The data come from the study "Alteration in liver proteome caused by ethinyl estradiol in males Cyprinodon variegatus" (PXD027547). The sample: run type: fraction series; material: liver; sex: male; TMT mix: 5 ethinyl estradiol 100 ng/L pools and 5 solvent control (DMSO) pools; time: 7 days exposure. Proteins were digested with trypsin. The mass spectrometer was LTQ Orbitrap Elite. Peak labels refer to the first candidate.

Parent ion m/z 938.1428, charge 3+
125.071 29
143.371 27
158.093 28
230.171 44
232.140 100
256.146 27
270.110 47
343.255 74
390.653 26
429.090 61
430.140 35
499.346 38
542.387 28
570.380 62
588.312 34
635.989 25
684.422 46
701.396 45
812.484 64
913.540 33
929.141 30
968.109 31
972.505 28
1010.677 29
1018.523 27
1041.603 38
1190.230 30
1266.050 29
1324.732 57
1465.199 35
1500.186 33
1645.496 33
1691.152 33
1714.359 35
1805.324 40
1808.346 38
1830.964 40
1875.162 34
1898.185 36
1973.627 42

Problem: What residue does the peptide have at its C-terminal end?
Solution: R (arginine).

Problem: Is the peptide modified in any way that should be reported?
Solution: Yes. Modification entry: a TMT 6/10/11-plex tag on the N-terminus, carbamidomethylation on C7 and carbamidomethylation on C12.

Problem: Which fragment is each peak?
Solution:
232.140 → y2
588.312 → y5
701.396 → y6
913.540 → y8
1041.603 → y9
1324.732 → y11
343.255 → b1
499.346 → b3
570.380 → b4
684.422 → b5
812.484 → b6
972.505 → b7
158.093 → y1-NH3
542.387 → a4
270.110 → int. PGD
430.140 → int. PGDC[Carbamidomethyl]
230.171 → intact tag

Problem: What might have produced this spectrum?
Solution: [TMT6plex]-LVGANQC[Carbamidomethyl]SPGDC[Carbamidomethyl]PWQVLLQLDGR (confidence 0.99)

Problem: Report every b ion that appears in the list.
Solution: b1, b3, b4, b5, b6 and b7.

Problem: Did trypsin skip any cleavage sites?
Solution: No site was missed.

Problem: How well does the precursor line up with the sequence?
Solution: Against the calculated m/z of 938.1406, the error is +2.4 ppm.

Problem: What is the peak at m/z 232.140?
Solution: The annotation at m/z 232.140 is y2, which stands for the last 2 residues (GR), charge 1+.